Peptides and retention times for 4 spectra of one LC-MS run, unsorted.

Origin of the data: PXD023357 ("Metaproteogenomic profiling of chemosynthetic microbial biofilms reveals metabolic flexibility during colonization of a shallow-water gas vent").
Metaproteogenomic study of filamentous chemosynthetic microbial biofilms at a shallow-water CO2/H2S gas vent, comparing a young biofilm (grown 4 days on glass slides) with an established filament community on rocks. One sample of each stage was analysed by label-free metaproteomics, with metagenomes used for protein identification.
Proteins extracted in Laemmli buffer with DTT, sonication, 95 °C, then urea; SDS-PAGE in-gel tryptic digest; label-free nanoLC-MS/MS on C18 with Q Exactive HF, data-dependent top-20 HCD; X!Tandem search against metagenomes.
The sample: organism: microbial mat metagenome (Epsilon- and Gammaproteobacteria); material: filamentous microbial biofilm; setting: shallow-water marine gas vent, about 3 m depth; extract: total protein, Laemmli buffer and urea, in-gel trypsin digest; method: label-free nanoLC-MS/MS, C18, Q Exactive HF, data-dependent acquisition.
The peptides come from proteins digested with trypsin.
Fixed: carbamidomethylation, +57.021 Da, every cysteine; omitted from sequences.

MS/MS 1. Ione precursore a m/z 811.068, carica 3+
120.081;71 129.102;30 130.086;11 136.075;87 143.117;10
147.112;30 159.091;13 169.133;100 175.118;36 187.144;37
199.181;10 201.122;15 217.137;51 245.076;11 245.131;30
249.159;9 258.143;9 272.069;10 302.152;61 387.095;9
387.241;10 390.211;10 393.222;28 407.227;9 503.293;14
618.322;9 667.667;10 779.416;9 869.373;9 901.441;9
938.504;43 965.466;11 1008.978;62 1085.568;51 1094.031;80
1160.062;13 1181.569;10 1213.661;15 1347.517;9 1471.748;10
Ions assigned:
120.081: immonium F
175.118: y1
201.122: internal IS
217.137: a2
245.131: b2
258.143: internal EK
302.152: b3
393.222: y3
938.504: y8
965.466: y16++
1008.978: y17++
1085.568: y9
1094.031: y19++
1213.661: y10
1471.748: y12
Top candidate: LMGISEEEAQ(+0.98)EKFGFLLDAFR
Reliability: fairly high, 95%
RT (min): 159.9

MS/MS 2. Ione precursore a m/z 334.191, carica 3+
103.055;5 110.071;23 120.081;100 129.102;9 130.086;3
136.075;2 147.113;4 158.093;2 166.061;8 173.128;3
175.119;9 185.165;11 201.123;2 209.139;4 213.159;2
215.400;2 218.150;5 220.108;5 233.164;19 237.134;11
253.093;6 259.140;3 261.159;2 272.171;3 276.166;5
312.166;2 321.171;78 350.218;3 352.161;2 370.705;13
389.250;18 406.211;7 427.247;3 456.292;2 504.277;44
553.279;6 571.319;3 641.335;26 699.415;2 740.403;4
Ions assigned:
110.071: immonium H
120.081: immonium F
158.093: y1-NH3
175.119: y1
185.165: internal IV-CO
209.139: internal VH-CO
213.159: internal IV
233.164: a2
237.134: internal VH
253.093: internal HD
259.140: y2-NH3
261.159: b2
276.166: y2
312.166: y5-H2O++
321.171: y5++
350.218: internal IVH
352.161: internal VHD
370.705: y6++
389.250: y3
427.247: y7++
504.277: y4
641.335: y5
740.403: y6
Top candidate: FIVHDLTR
Reliability: high, 99%
RT (min): 71.0

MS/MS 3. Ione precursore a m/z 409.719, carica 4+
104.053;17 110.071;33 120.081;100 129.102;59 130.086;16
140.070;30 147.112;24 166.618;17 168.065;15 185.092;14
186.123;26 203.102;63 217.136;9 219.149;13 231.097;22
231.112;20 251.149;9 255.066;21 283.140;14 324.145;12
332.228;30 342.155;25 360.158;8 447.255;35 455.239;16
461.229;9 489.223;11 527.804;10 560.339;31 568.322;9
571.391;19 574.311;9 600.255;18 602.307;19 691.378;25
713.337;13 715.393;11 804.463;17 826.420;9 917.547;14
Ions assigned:
104.053: immonium M
110.071: immonium H
120.081: immonium F
129.102: y1-H2O
130.086: y1-NH3
147.112: y1
166.618: y3++
186.123: internal GK
203.102: a2
231.097: b2
251.149: internal HL
332.228: y3
342.155: internal GFH
360.158: b6++
447.255: y4
455.239: internal GFHL
489.223: internal FGFH
527.804: y9++
560.339: y5
691.378: y6
804.463: y7
917.547: y8
Top candidate: TQ(+0.98)FGFHLIMLDGKK
Reliability: high, 98%
RT (min): 131.1

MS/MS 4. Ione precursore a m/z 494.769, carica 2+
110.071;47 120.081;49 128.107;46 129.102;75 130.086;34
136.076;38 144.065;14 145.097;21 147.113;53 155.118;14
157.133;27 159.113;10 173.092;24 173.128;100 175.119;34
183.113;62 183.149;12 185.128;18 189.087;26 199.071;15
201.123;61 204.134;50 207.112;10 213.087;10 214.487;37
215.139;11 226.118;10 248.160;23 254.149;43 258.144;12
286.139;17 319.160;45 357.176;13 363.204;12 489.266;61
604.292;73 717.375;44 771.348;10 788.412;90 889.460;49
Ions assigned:
129.102: y1-H2O
130.086: y1-NH3
145.097: internal TA-CO
147.113: y1
157.133: internal AL-CO
173.092: internal TA
173.128: a2
183.113: b2-H2O
185.128: internal AL
201.123: b2
204.134: y2
254.149: b3-H2O
286.139: internal LDG
319.160: y3
357.176: internal ALDG
489.266: y5
604.292: y6
717.375: y7
788.412: y8
889.460: y9
Top candidate: VTALDGLN(+0.98)GK
Reliability: high, 99%
RT (min): 70.7